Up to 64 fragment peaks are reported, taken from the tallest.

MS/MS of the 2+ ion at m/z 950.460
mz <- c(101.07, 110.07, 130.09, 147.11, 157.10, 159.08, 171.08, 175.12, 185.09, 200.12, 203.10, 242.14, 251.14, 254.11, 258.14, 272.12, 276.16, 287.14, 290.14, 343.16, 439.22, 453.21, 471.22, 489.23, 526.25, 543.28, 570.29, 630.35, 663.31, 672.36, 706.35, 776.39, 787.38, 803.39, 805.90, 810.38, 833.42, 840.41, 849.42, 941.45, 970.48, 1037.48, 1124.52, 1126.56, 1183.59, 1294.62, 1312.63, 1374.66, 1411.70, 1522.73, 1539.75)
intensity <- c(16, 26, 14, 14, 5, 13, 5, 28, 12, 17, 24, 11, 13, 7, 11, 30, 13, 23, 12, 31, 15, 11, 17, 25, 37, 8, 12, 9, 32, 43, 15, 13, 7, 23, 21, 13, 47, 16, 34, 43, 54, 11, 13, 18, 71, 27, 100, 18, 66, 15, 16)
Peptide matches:
1. TTSAQVEGGVHGLHSYEK: 99%
Modifications: none
Calculated monoisotopic mass: 1898.9123 Da
Explained intensity: 81%
Source protein: Inosine-5'-monophosphate dehydrogenase (IMPDH2, A0A1D5PSI2)
Location: 518-535
Species: Gallus gallus
Stretches of unproven order: G9-V10
Assignments:
* 101.07 = immonium Q
* 110.07 = immonium H
* 130.09 = y1-NH3
* 147.11 = y1
* 157.10 = int. GV
* 159.08 = int. SA
* 185.09 = b2-H2O
* 203.10 = b2
* 258.14 = y2-H2O
* 272.12 = b3-H2O
* 276.16 = y2
* 287.14 = int. SAQ
* 290.14 = b3
* 343.16 = b4-H2O
* 439.22 = y3
* 471.22 = b5-H2O
* 489.23 = b5
* 526.25 = y4
* 570.29 = b6-H2O
* 663.31 = y5
* 706.35 = y13++
* 776.39 = y6
* 805.90 = y15++
* 833.42 = y7
* 840.41 = y16-H2O++
* 849.42 = y16++
* 941.45 = parent-H2O++
* 970.48 = y8
* 1124.52 = b12
* 1126.56 = y10
* 1183.59 = y11
* 1294.62 = y12-H2O
* 1312.63 = y12
* 1411.70 = y13
* 1522.73 = y14-NH3
* 1539.75 = y14

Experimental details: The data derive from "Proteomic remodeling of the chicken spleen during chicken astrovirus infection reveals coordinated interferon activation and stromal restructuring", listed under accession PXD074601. Sample: Gallus gallus. Conditions of this sample: strain: specific-pathogen-free White Leghorn; material: spleen; time: 4 days post-infection. Enzyme: trypsin. The measurements were made on Q Exactive.